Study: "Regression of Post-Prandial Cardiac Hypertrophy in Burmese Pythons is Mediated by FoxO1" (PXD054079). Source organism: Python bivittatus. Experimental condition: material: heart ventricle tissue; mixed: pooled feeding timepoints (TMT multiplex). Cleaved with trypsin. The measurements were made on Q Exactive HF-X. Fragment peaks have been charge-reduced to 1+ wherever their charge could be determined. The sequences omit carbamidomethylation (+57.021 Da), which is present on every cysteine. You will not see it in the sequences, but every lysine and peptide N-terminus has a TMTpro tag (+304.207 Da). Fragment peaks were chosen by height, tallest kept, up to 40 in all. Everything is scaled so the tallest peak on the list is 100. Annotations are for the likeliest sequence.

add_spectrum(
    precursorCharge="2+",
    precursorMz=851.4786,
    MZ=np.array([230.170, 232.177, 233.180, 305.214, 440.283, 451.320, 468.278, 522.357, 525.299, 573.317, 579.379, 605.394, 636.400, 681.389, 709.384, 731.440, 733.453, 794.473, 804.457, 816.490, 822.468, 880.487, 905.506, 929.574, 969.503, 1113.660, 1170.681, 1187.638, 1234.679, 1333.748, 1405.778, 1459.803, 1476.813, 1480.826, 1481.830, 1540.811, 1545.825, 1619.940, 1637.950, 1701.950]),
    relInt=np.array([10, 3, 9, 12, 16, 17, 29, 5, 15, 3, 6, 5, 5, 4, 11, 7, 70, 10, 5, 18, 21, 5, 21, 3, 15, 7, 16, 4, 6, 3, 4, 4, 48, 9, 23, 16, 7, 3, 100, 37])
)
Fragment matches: [(305.214, "tag ion"), (440.283, "a1"), (451.320, "y1"), (468.278, "b1"), (522.357, "y2"), (525.299, "b2"), (579.379, "y3"), (636.400, "y4"), (681.389, "a4"), (709.384, "b4"), (733.453, "y5"), (794.473, "a5"), (804.457, "b5-H2O"), (816.490, "y6-CH4SO"), (822.468, "b5"), (880.487, "y6"), (905.506, "b6-CH4SO"), (929.574, "y7-CH4SO"), (969.503, "b6"), (1113.660, "y9-CH4SO"), (1170.681, "y10-CH4SO"), (1187.638, "b10-CH4SO"), (1234.679, "y10"), (1701.950, "precursor")]
Sequences that fit:
#1 YGPSLM[+15.9949]PGGAK (prob. 99%)
Error: +0.6 ppm; Explained intensity: 58%; Bond coverage: 9 of 10; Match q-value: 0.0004; Taxon: Python bivittatus